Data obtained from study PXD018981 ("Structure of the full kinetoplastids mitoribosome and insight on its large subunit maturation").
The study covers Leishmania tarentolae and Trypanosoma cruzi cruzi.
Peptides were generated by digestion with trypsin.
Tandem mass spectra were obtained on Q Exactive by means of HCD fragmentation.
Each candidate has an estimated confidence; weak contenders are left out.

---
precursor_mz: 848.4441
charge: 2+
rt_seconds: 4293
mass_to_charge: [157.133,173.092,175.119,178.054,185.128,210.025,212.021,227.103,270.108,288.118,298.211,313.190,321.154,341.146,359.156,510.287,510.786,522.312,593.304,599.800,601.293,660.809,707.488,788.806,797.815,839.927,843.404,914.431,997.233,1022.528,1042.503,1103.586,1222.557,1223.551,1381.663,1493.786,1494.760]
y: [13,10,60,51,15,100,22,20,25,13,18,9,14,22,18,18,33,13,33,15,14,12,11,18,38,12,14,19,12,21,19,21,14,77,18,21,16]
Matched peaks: {"157.133": "a2", "175.119": "y1", "185.128": "b2", "298.211": "b3", "321.154": "y2-NH3", "593.304": "y5", "599.800": "y10^2", "839.927": "p-NH3^2", "843.404": "y7", "914.431": "y8", "1042.503": "y9", "1103.586": "b10", "1381.663": "y12-NH3"}
Interpretation: AILAERQASYPASYR 0.99
Modified residues: none
Intensity explained: 31%
Cleavages seen: 8 of 14
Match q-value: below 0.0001
From protein: Mitochondrial RNA binding complex 1 subunit (LtaPh_3327400, A0A640KWS6)
Location: 318-332
Species: Leishmania tarentolae
Observed mass: 1694.874 Da